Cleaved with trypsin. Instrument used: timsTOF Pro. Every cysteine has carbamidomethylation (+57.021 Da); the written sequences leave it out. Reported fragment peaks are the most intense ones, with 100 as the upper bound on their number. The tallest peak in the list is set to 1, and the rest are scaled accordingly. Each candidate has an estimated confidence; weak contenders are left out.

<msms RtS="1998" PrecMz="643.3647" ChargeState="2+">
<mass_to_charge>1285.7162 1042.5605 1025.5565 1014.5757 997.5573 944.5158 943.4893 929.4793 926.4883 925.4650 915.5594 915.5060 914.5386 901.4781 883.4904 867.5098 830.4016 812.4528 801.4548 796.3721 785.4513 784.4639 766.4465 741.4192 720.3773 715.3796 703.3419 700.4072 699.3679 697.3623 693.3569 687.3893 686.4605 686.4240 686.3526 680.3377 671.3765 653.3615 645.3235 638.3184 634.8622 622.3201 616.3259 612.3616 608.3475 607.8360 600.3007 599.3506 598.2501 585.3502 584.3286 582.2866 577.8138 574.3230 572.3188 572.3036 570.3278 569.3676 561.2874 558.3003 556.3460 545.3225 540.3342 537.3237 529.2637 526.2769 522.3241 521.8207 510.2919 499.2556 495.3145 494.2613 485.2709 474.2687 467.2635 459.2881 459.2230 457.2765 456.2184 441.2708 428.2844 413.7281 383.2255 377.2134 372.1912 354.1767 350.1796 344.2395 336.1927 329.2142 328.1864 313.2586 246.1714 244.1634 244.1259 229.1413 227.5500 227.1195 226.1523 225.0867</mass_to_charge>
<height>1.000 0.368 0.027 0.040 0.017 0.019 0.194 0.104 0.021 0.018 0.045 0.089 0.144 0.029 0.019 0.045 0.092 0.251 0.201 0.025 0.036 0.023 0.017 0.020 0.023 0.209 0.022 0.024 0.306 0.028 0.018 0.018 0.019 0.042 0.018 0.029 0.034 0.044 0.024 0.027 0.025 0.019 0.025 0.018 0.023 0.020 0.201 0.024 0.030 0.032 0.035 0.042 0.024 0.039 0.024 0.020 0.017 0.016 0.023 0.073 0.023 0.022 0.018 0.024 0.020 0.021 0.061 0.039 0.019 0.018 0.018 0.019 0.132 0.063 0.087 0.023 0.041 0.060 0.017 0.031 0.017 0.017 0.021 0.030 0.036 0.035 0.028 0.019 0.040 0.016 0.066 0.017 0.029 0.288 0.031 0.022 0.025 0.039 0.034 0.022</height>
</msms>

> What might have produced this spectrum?
AGDKIDVIMVPK
Estimated confidence: confident, 99%
Lower-ranked matches: -

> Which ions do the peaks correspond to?
| m/z | ion |
|---|---|
| 244.1634 | y2 |
| 474.2687 | y4 |
| 686.4240 | y6 |
| 801.4548 | y7 |
| 914.5386 | y8 |
| 521.8207 | y9++ |
| 607.8360 | y11++ |
| 372.1912 | b4 |
| 485.2709 | b5 |
| 600.3007 | b6 |
| 699.3679 | b7 |
| 812.4528 | b8 |
| 943.4893 | b9 |
| 1042.5605 | b10 |
| 570.3278 | y5-NH3 |
| 354.1767 | b4-H2O |
| 467.2635 | b5-H2O |
| 582.2866 | b6-H2O |
| 457.2765 | a5 |
| 572.3036 | a6 |
| 671.3765 | a7 |
| 1285.7162 | p |
| 328.1864 | internal IDV |
| 441.2708 | internal IDVI |

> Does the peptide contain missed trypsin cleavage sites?
missed=1; after K4.

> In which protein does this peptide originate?
Citrate lyase beta subunit (CCNA_03094, A0A0H3CAR4), residues 116 to 127.